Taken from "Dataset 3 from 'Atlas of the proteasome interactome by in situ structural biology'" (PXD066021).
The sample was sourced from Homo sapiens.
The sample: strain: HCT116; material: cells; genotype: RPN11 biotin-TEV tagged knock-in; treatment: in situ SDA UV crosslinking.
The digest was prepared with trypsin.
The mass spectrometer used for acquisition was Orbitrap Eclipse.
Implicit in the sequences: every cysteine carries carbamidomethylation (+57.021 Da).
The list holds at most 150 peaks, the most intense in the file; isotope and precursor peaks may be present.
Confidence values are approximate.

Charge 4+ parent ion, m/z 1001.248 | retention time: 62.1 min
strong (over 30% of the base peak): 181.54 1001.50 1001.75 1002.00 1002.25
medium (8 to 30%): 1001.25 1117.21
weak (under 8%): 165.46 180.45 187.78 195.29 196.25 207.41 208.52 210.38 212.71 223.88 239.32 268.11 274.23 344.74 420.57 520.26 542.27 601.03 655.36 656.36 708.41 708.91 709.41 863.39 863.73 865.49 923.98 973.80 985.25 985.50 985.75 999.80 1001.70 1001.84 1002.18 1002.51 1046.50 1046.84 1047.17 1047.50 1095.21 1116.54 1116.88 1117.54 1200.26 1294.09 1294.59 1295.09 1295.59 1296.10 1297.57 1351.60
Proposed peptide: YQIHIPLPPKIDPTVTM[+15.9949]MQVEEKPDVTYSDVGGCK (confidence 30%) / YQIHIPLPPKIDPTVTMM[+15.9949]QVEEKPDVTYSDVGGCK (confidence 30%)
Localization is not certain.
Precursor neutral mass: 4000.963 Da
Peak labels for the leading candidate: y5 520.26 | b4 542.27 | b5 655.36 | b5 iso1 656.36 | b12 2+ 708.41 | b7 865.49 | precursor-CH4SO 4+ 985.25 | precursor-CH4SO 4+ iso1 985.50 | precursor-CH4SO 4+ iso2 985.75 | precursor 4+ 1001.25 | y28 3+ 1046.50 | y28 3+ iso1 1046.84 | y28 3+ iso2 1047.17 | y28 3+ iso3 1047.50 | y30 3+ 1116.54 | y30 3+ iso1 1116.88 | y30 3+ iso2 1117.21 | y30 3+ iso3 1117.54 | y23 2+ 1294.09 | y23 2+ iso1 1294.59 | y23 2+ iso2 1295.09 | y23 2+ iso3 1295.59 | y12 1297.57 | y24 2+ 1351.60